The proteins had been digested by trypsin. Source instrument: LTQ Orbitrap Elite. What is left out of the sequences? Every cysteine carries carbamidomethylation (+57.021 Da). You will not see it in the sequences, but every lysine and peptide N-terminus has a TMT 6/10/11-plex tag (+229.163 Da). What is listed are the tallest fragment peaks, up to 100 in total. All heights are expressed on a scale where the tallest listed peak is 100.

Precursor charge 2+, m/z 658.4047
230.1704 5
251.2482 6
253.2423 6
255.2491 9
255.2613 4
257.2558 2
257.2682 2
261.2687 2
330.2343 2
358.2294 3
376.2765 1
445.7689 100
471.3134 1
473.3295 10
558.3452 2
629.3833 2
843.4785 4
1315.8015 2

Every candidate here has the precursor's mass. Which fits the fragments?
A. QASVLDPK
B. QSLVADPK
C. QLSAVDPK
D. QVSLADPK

Answer: C
How many b and y ions match? 4 for A, 5 for B, 7 for C and 4 for D.

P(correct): 0.99
Peak annotations: y1 +K at 376.2765 | y2 +P at 473.3295 | b1 +Q at 358.2294 | b2 +L at 471.3134 | b3 +S at 558.3452 | b4 +A at 629.3833 | b6 +VD at 843.4785 | a1 at 330.2343 | precursor at 1315.8015 | tag ion at 230.1704